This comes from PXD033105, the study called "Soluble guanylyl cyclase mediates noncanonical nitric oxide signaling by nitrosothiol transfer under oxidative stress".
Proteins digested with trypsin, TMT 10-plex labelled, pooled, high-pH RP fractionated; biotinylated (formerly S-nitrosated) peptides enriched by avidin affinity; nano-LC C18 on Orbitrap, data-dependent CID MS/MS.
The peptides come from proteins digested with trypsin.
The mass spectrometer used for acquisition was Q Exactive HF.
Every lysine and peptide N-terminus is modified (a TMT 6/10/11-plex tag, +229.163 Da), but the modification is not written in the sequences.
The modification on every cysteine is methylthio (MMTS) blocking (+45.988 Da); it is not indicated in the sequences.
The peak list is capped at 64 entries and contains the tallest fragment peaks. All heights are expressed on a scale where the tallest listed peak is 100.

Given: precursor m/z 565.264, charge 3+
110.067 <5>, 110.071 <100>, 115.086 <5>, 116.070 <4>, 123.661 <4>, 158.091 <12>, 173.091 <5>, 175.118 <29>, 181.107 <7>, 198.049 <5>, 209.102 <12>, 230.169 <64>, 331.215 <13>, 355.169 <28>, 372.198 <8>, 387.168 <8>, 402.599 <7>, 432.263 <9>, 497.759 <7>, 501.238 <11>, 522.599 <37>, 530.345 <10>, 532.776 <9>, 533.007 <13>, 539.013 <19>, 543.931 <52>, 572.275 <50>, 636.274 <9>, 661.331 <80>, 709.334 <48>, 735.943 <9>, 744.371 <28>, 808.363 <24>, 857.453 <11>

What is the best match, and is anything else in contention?
TTNDM[Oxidation]IHAENM[Oxidation]R, probability 99%

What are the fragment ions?
110.071,H immonium
661.331,b4
230.169,whole tag
543.931,p-CH4SO+++
572.275,y5-CH4SO
709.334,y6-CH4SO
175.118,y1
355.169,y6-CH4SO++
744.371,b5-CH4SO
808.363,b5
331.215,b1
158.091,y1-NH3
857.453,b6-CH4SO
501.238,y4-CH4SO
432.263,b2
636.274,y5
372.198,y3-CH4SO
387.168,y6++